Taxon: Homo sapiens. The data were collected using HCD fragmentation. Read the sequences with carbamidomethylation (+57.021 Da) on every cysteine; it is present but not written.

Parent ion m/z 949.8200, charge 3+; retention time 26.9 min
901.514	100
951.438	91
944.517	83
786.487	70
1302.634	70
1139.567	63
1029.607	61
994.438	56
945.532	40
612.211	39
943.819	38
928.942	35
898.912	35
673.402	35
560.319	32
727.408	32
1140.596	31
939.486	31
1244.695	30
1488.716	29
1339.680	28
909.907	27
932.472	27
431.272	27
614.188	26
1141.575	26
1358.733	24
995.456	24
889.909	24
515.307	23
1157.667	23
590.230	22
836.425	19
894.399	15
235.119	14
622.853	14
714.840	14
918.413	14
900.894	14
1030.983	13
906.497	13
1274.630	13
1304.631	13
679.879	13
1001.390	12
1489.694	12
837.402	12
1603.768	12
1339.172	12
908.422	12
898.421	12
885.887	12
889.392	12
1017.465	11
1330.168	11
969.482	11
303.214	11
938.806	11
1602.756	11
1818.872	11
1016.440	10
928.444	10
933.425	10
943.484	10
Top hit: AVTELGRPDAEYWNSQKDLLEQKR picked at isotope +1 - strong, 90%
Formula: C124H196N36O41
Matched intensity: 46%
Neutral mass: 2846.438 Da (M+1 peak)
Residues whose order the peaks leave open: A1-R7, P8-D9, A10-E11, K23-R24
Fragment ions:
- 303.214: y2
- 431.272: y3
- 560.319: y4
- 673.402: y5
- 786.487: y6
- 901.514: y7
- 1029.607: y8
- 515.307: y8^2
- 1157.667: y9
- 1244.695: y10
- 622.853: y10^2
- 1358.733: y11
- 679.879: y11^2
- 727.408: b7
- 939.486: b9
- 1139.567: b11
- 1302.634: b12
- 1488.716: b13
- 1602.756: b14
- 1030.983: b18^2
- 1330.168: y22-NH3^2
- 943.484: precursor-H2O^3
- 943.819: precursor-NH3^3
- 1603.768: b14 13C